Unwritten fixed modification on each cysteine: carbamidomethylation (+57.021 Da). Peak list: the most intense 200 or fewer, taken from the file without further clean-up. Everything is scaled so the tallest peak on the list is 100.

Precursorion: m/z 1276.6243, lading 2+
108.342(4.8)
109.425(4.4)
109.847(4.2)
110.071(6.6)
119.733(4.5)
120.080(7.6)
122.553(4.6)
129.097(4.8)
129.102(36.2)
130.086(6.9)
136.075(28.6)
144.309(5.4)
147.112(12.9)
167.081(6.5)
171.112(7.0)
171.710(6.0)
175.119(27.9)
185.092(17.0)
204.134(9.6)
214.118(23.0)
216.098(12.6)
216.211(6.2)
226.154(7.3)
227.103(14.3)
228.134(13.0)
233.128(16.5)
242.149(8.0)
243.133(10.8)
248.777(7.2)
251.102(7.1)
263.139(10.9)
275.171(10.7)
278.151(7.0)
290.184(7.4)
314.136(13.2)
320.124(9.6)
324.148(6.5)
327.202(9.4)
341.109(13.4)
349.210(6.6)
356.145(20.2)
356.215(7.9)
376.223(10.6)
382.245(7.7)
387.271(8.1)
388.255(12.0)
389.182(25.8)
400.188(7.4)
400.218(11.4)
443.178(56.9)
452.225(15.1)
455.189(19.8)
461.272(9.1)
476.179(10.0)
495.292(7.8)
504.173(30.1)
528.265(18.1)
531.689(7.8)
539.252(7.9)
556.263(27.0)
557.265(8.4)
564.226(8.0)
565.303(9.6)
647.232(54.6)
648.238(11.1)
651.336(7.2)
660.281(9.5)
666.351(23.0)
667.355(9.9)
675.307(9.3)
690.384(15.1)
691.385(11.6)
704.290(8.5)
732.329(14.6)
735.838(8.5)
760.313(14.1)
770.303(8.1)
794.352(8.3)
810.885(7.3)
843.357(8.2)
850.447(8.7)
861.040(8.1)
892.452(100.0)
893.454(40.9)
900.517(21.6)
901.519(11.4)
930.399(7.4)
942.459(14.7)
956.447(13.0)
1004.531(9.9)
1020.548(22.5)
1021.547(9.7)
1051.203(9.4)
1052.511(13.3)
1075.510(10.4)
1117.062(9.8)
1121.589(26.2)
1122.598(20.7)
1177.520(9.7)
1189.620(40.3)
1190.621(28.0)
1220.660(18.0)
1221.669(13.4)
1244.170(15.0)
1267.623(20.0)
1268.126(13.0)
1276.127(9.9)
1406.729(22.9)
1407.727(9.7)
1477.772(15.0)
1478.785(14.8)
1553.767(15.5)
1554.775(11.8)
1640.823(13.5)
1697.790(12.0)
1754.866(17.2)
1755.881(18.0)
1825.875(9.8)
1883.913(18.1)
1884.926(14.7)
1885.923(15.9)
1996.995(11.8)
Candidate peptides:
1. SPEEILENSFGEVTKPETINYR (confidence 0.99)
PTMs: none
Calculated monoisotopic mass: 2551.2442 Da
Precursor mass error: -4.0 ppm
Cleavages seen: 16 of 21
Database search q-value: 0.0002
From protein: DNA-directed RNA polymerase subunit beta' (rpoC, A0A2G9IHY2)
Position in protein: 22-43
Cleavage: one end was not made by the enzyme
Fragment ions: 120.08 -> immonium F | 136.08 -> immonium Y | 167.08 -> b2-H2O+ | 175.12 -> y1+ | 185.09 -> b2+ | 314.14 -> b3+ | 327.20 -> internal TKP | 356.15 -> internal PEE | 356.22 -> internal EIL | 443.18 -> b4+ | 452.23 -> y3+ | 528.27 -> a5+ | 556.26 -> b5+ | 557.27 -> b5+ isotope | 565.30 -> y4+ | 651.34 -> b6-H2O+ | 666.35 -> y5+ | 667.36 -> y5+ isotope | 892.45 -> y7+ | 893.45 -> y7+ isotope | 942.46 -> y16++ | 1020.55 -> y8+ | 1021.55 -> y8+ isotope | 1121.59 -> y9+ | 1122.60 -> y9+ isotope | 1220.66 -> y10+ | 1221.67 -> y10+ isotope | 1267.62 -> p-H2O++ | 1268.13 -> p-H2O++ isotope | 1406.73 -> y12+ | 1407.73 -> y12+ isotope | 1640.82 -> y14+ | 1754.87 -> y15+ | 1755.88 -> y15+ isotope | 1883.91 -> y16+ | 1884.93 -> y16+ isotope | 1885.92 -> y16+ 2nd isotope | 1997.00 -> y17+

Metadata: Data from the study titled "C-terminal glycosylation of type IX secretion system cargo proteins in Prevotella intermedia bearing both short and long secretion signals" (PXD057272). The biological source of the sample is Prevotella intermedia ATCC 25611 = DSM 20706. Experimental condition: strain: ATCC 25611; medium: brain-heart infusion and tryptic soy broth with hemin, vitamin K and cysteine; time: 24 h growth. Digestion was done with trypsin. Instrument used: Orbitrap Fusion Lumos.